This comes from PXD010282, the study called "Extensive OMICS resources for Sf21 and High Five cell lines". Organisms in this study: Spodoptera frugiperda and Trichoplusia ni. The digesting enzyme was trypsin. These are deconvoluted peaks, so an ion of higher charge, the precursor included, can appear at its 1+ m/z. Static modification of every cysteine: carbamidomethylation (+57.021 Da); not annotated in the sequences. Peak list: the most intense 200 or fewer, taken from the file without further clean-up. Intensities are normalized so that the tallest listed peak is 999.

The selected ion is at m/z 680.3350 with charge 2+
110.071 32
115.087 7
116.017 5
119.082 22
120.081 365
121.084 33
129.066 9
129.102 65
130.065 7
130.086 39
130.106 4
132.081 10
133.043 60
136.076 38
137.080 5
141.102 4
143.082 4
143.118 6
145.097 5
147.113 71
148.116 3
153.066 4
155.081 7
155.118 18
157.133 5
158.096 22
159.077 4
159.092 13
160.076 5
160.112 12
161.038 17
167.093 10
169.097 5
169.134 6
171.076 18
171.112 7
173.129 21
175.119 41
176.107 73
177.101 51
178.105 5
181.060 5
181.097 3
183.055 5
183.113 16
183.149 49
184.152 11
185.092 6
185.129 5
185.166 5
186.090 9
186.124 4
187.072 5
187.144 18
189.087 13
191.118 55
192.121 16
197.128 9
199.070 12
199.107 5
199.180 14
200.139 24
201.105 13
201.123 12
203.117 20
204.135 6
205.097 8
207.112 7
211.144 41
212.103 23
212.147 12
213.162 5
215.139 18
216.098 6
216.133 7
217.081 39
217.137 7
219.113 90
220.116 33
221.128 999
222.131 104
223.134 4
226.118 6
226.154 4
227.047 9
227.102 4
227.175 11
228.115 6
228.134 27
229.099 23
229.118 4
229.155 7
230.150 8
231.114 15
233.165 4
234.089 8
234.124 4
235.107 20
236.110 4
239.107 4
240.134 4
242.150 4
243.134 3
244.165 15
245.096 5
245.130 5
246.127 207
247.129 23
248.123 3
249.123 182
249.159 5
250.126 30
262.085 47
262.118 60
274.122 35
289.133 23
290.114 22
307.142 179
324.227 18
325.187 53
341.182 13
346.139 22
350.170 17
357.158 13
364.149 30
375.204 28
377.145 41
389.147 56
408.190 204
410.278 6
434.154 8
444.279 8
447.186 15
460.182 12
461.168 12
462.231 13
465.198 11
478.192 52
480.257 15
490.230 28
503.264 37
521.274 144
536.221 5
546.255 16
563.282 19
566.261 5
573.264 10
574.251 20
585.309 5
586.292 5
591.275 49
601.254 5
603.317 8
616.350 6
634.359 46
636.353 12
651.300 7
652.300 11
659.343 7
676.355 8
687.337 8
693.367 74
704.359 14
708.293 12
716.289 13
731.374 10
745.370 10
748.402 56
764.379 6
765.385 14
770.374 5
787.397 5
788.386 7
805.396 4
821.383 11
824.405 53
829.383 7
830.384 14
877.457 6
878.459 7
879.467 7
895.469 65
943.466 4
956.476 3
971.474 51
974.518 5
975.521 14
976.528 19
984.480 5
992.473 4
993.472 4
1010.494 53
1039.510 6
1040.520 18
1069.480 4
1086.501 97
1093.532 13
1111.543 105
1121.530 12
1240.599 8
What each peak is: 147.113 y1 +K, 307.142 y2 +C, 408.190 y3 +T, 521.274 y4 +L, 634.359 y5 +I, 748.402 y6 +N, 895.469 y7 +F, 1010.494 y8 +D, 1111.543 y9 +T, 249.123 b2 +TF, 350.170 b3 +T, 465.198 b4 +D, 129.102 y1-18, 130.086 y1-17, 289.133 y2-18, 290.114 y2-17, 503.264 y4-18, 616.350 y5-18, 731.374 y6-17, 877.457 y7-18, 993.472 y8-17, 1093.532 y9-18, 1240.599 y10-18, 231.114 b2-18, 447.186 b4-18, 708.293 b6-18, 821.383 b7-18, 221.128 a2, 187.144 int LT-28, 189.087 int TD-28, 197.128 int LT-18, 199.070 int TD-18, 199.180 int IL-28, 200.139 int NI-28, 215.139 int LT, 217.081 int TD, 227.175 int IL, 228.134 int NI, 234.089 int TC-28, 234.124 int FN-28, 262.085 int TC, 262.118 int FN, 346.139 int FTD-18, 364.149 int FTD, 375.204 int FNI, 377.145 int DFN, 478.192 int TDFN, 490.230 int DFNI, 120.081 imm F, 133.043 imm C(cam), 121.084 imm F isotope, 130.106 y1-18 isotope, 148.116 y1 isotope, 222.131 a2 isotope, 223.134 a2 2nd isotope, 250.126 b2 isotope, 878.459 y7-18 isotope, 879.467 y7-18 2nd isotope
Leading candidate: TFTDFNILTCK [99%]
Modifications: only the fixed ones; Monoisotopic mass: 1358.6540 Da; Backbone bonds with an ion: 9 of 10; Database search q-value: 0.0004; Order not fixed by the main ion series: T1-F2